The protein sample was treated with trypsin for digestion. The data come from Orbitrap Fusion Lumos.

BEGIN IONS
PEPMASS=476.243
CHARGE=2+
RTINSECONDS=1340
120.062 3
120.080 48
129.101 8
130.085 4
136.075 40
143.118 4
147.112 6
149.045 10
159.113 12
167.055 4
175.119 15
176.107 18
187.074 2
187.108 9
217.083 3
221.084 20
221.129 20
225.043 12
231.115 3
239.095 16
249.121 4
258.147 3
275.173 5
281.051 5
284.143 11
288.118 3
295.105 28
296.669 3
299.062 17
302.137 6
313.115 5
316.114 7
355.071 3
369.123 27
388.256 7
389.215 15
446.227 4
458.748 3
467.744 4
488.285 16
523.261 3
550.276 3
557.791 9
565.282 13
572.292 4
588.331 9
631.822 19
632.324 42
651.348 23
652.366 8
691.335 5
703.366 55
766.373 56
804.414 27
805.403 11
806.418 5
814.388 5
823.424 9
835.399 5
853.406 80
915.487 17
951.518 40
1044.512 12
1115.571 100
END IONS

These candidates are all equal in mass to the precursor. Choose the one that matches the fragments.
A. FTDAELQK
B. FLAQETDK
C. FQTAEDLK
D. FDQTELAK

Candidate A. Number of matched b and y ions: 7 for A, 3 for B, 2 for C and 2 for D.

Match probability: 99%
Assignments: [(703.366, "y(6)"), (120.080, "immonium F"), (804.414, "y(7)"), (221.129, "a(2)"), (588.331, "y(5)"), (129.101, "y(1)-18"), (388.256, "y(3)"), (147.112, "y(1)"), (275.173, "y(2)"), (249.121, "b(2)"), (130.085, "y(1)-17"), (231.115, "b(2)-18"), (258.147, "y(2)-17")]
Further peaks fit a co-eluting peptide: VSDYVVDR (2+), giving y(1) 175.119, b(2) 187.108, b(3) 302.137, y(3) 389.215, y(4) 488.285, y(5) 651.348, y(6) 766.373, y(7) 853.406